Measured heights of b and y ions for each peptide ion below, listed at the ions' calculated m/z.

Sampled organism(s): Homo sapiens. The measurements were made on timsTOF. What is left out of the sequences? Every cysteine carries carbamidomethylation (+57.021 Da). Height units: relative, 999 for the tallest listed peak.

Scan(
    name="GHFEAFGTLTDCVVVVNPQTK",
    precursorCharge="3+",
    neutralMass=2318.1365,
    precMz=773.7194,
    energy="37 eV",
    x=np.array([342.156,424.190,442.764,473.272,542.236,572.313,587.315,588.770,629.827,686.383,689.304,736.893,746.326,785.452,787.416,847.373,866.922,884.520,960.457,972.470,983.588,1061.505,1143.619,1176.532,1534.699]),
    I=np.array([282,462,335,484,271,446,484,558,308,351,409,617,701,999,356,223,505,786,494,340,165,276,361,48,399]),
    annotation=["b_3","b_8^2","y_8^2","y_4","b_5","y_10^2","y_5","b_11^2","y_11^2","y_6","b_6","y_13^2","b_7","y_7","y_14^2","b_8","b_16^2","y_8","b_9","b_18^2","y_9","b_10","y_10","b_11","b_14"]
)

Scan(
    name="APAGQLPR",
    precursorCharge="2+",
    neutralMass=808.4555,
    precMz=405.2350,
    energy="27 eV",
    x=np.array([272.172,385.256,425.214,513.314,538.298,570.336,641.373,738.426]),
    I=np.array([165,126,78,64,43,999,609,177]),
    annotation=["y_2","y_3","b_5","y_4","b_6","y_5","y_6","y_7"]
)

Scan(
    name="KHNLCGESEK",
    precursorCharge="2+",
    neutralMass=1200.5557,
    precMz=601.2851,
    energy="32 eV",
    x=np.array([266.161,363.187,492.230,493.288,549.251,653.319,709.282,710.340,822.366,839.383,936.409,1073.468]),
    I=np.array([999,622,516,450,401,475,639,442,835,164,868,524]),
    annotation=["b_2","y_3","y_4","b_4","y_5","b_5","y_6","b_6","y_7","b_7","y_8","y_9"]
)

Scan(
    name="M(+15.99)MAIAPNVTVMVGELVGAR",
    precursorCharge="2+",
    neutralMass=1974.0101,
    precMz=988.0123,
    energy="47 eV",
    x=np.array([279.083,350.120,463.204,515.330,534.241,701.394,800.462,844.406,931.503,945.453,1030.571,1044.522,1131.619,1230.688,1274.630,1344.730,1441.783,1512.820,1672.847]),
    I=np.array([512,604,487,356,999,521,273,278,210,166,97,185,278,224,49,112,288,161,288]),
    annotation=["b_2","b_3","b_4","y_5","b_5","y_7","y_8","b_8","y_9","b_9","y_10","b_10","y_11","y_12","b_12","y_13","y_14","y_15","b_16"]
)

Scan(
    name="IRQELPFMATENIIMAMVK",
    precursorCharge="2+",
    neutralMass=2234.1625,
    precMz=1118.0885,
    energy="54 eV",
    x=np.array([377.222,527.294,579.299,640.378,692.383,884.499,1048.553,1086.576,1149.601,1187.624,1430.710]),
    I=np.array([821,364,508,999,415,169,178,85,660,517,466]),
    annotation=["y_3","b_4","y_5","b_5","y_6","b_7","y_9","b_9","y_10","b_10","b_12"]
)

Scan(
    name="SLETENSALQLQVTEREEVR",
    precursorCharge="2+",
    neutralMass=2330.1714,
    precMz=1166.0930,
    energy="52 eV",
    x=np.array([403.230,674.299,688.374,761.331,832.368,1258.675]),
    I=np.array([858,846,999,811,552,129]),
    annotation=["y_3","b_6","y_5","b_7","b_8","y_10"]
)

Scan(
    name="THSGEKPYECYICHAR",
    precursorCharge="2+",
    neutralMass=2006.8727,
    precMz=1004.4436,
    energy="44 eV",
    x=np.array([326.146,383.167,512.210,640.305,656.330,979.424,1368.582]),
    I=np.array([999,701,725,904,951,404,166]),
    annotation=["b_3","b_4","b_5","b_6","y_5","y_7","y_10"]
)

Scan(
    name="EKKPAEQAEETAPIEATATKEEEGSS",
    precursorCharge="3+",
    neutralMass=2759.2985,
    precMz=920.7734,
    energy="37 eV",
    x=np.array([508.189,621.304,656.823,724.841,761.891,765.326,810.884,826.412,866.374,937.411,947.973,1038.459,1039.474,1109.496,1191.587,1238.538,1312.638,1328.135]),
    I=np.array([158,299,999,688,317,262,353,360,378,457,554,347,420,292,414,323,73,634]),
    annotation=["y_5","b_11^2","b_12^2","y_14^2","b_14^2","y_7","y_16^2","b_15^2","y_8","y_9","b_18^2","y_10","y_20^2","y_11","b_22^2","y_12","b_12","b_25^2"]
)

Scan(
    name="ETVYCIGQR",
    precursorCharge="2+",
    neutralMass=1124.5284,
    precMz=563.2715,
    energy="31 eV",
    x=np.array([360.199,473.283,493.229,633.314,796.377,895.445,996.493]),
    I=np.array([848,482,92,999,358,307,195]),
    annotation=["y_3","y_4","b_4","y_5","y_6","y_7","y_8"]
)

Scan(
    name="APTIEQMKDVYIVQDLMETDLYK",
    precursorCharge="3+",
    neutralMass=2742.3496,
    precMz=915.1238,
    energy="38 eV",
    x=np.array([383.229,423.260,506.755,507.750,512.271,538.287,557.284,628.297,638.816,639.335,640.330,677.832,695.358,734.374,744.892,768.377,771.371,808.921,866.435,899.418,922.977,1012.502,1113.561,1127.529,1181.071,1217.598,1237.613,1255.588,1276.624,1389.708]),
    I=np.array([386,410,502,425,362,376,222,459,265,517,999,657,348,381,415,328,280,261,309,294,488,53,43,198,236,381,376,101,314,135]),
    annotation=["b_4","y_3","y_8^2","b_9^2","b_5","y_4","b_10^2","y_10^2","b_11^2","y_5","b_6","y_11^2","b_12^2","y_12^2","b_13^2","y_6","b_7","b_14^2","b_15^2","y_7","b_16^2","y_8","b_10","y_9","y_19^2","b_21^2","y_20^2","y_10","b_11","b_12"]
)

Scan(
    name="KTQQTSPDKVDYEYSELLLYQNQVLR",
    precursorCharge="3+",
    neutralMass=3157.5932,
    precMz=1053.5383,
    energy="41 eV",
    x=np.array([387.271,629.373,674.347,757.432,842.397,920.495,1006.976,1014.521,1033.579,1120.060,1146.663,1194.608,1201.592,1259.747,1475.822]),
    I=np.array([512,987,134,999,719,792,670,840,901,402,670,585,524,256,122]),
    annotation=["y_3","y_5","b_6","y_6","b_14^2","y_7","b_17^2","b_9","y_8","b_19^2","y_9","y_19^2","b_20^2","y_10","y_12"]
)

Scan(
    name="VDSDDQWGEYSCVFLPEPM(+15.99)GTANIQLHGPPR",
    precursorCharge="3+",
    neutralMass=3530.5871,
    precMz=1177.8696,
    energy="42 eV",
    x=np.array([660.247,676.389,752.888,804.448,846.326,865.936,903.348,922.478,1032.391,1045.546,1169.078,1343.641,1688.653]),
    I=np.array([448,78,545,357,454,954,162,999,318,272,824,895,65]),
    annotation=["b_6","y_6","y_14^2","y_7","b_7","y_16^2","b_8","y_17^2","b_9","y_19^2","y_21^2","y_24^2","b_14"]
)